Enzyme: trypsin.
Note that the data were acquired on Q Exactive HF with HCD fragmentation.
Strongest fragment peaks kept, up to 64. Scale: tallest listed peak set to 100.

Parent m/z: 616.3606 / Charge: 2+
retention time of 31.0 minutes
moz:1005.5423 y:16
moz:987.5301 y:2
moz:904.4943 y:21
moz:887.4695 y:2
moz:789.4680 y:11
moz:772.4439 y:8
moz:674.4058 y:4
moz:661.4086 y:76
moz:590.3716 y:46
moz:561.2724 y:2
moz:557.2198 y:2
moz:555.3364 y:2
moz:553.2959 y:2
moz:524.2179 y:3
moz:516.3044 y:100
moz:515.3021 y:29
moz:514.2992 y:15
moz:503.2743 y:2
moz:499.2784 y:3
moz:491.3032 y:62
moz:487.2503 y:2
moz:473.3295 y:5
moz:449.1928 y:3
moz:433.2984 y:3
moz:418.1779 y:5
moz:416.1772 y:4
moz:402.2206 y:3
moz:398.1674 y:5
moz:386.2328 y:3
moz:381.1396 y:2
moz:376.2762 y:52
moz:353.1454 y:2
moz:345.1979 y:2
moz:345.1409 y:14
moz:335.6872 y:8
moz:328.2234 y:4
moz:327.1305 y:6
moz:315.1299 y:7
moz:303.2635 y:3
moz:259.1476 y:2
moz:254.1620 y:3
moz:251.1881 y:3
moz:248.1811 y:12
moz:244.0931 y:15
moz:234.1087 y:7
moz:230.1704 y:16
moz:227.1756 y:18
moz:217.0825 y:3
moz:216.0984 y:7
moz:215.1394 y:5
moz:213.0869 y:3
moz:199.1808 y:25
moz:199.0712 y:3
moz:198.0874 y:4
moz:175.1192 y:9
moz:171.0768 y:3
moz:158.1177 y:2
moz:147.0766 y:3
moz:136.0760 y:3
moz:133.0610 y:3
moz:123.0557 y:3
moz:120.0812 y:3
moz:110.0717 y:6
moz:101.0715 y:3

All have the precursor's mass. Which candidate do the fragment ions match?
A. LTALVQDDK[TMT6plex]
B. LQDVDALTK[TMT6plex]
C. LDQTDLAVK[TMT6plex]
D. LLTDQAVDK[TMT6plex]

D, namely LLTDQAVDK[TMT6plex]. Totals of matched b and y ions: 3 for A, 1 for B, 1 for C and 10 for D.

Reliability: 99%
Identified fragments:
y1 +K[TMT6plex] 376.2762
y2 +D 491.3032
y3 +V 590.3716
y4 +A 661.4086
y5 +Q 789.4680
y6 +D 904.4943
y7 +T 1005.5423
y7 2+ 503.2743
b2 +LL 227.1756
b3 +T 328.2234
y5-NH3 772.4439
y5-H2O 2+ 386.2328
y6-NH3 887.4695
y7-H2O 987.5301
b5-H2O 553.2959
a2 199.1808
int(TD-H2O) 199.0712
int(LT) 215.1394
int(DQ-CO) 216.0984
int(TD) 217.0825
int(DQ) 244.0931
int(DQA) 315.1299
int(TDQ-H2O) 327.1305
int(TDQ) 345.1409
int(TDQA) 416.1772
immonium Q 101.0715
intact tag 230.1704